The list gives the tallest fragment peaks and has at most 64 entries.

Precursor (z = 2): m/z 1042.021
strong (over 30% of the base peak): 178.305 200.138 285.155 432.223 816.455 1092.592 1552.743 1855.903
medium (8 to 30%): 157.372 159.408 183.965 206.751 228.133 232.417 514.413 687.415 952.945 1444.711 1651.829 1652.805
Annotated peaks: y6 687.415, y7 816.455, y9 1092.592, y13 1552.743, y14 1651.829, y16 1855.903, b2 228.133, b3 285.155, b4 432.223, a2 200.138
Top candidate: [+57.0215]-AVGFVSEDEYLEIQGITR
Match confidence: 40%
Alternative assignments: anything else (confidence 60%)
Neutral mass: 2082.027 Da

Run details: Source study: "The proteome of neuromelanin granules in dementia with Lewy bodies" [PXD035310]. organism=Homo sapiens. Digested with trypsin. Spectra were recorded on Orbitrap Fusion Lumos using HCD fragmentation.